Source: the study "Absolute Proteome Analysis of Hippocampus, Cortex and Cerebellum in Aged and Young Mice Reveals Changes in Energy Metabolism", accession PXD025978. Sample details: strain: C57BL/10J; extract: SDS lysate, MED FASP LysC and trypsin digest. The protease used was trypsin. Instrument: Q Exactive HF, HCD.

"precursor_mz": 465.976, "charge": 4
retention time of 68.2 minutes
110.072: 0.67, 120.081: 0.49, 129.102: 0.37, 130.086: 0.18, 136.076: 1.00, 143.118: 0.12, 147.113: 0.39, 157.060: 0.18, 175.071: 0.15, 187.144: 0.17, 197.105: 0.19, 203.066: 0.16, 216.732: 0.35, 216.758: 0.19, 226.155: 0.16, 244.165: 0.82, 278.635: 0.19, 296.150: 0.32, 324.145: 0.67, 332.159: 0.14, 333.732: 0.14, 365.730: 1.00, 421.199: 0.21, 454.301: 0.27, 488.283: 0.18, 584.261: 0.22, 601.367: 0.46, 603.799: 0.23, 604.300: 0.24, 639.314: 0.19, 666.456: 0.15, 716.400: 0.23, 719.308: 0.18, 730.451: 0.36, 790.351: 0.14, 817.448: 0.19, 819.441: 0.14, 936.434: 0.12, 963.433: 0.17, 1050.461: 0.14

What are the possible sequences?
{"HWPYAFERGDNPFPK": "firm, 99%"}

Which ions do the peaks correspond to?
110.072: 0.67 Imm-H, 120.081: 0.49 Imm-F, 129.102: 0.37 y(1)-H2O, 130.086: 0.18 y(1)-NH3, 136.076: 1.00 Imm-Y, 143.118: 0.12 unassigned, 147.113: 0.39 y(1), 157.060: 0.18 unassigned, 175.071: 0.15 unassigned, 187.144: 0.17 unassigned, 197.105: 0.19 unassigned, 203.066: 0.16 unassigned, 216.732: 0.35 unassigned, 216.758: 0.19 unassigned, 226.155: 0.16 y(2)-H2O, 244.165: 0.82 y(2), 278.635: 0.19 unassigned, 296.150: 0.32 a(2), 324.145: 0.67 b(2), 332.159: 0.14 int. PYA, 333.732: 0.14 unassigned, 365.730: 1.00 unassigned, 421.199: 0.21 b(3), 454.301: 0.27 unassigned, 488.283: 0.18 y(4), 584.261: 0.22 b(4), 601.367: 0.46 unassigned, 603.799: 0.23 y(10) 2+, 604.300: 0.24 y(10) 2+ isotope, 639.314: 0.19 y(11) 2+, 666.456: 0.15 unassigned, 716.400: 0.23 unassigned, 719.308: 0.18 unassigned, 730.451: 0.36 unassigned, 790.351: 0.14 unassigned, 817.448: 0.19 unassigned, 819.441: 0.14 unassigned, 936.434: 0.12 unassigned, 963.433: 0.17 unassigned, 1050.461: 0.14 unassigned